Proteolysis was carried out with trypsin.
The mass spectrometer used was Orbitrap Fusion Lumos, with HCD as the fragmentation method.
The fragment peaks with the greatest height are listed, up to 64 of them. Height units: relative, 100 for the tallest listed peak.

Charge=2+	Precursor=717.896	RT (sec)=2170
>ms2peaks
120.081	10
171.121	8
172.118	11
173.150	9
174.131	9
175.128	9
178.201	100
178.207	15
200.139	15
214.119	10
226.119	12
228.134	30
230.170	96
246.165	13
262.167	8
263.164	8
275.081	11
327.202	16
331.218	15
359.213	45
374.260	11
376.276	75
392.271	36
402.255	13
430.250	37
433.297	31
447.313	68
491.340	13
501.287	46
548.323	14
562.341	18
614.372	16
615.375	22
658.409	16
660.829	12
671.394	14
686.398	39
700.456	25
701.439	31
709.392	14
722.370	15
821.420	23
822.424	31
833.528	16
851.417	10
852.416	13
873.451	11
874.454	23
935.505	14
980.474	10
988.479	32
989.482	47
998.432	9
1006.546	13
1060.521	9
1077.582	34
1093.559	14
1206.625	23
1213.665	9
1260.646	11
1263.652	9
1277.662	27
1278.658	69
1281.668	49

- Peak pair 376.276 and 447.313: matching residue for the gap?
  Taking the difference yields 71.037, in agreement with alanine (A), residue mass 71.037.

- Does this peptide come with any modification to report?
  Affirmative: a TMT 6/10/11-plex tag on the N-terminus and a TMT 6/10/11-plex tag on K10.

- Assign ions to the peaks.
  y1 = 376.276, y2 = 447.313, y3 = 562.341, y6 = 821.420, b1 = 359.213, b2 = 430.250, b3 = 501.287, b4 = 614.372, b5 = 671.394, b7 = 873.451, b8 = 988.479, a1 = 331.218, a2 = 402.255, tag ion = 230.170

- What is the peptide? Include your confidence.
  {"(tmt)-EAALGSDDAK(tmt)": "confident, 99%"}

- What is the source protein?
  Signal transducer and activator of transcription (Stat2, Q3UDU1), residues 46 to 55.

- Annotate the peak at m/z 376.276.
  The peak at m/z 376.276 is the ion y1, which here means the last residue (K), charge 1+.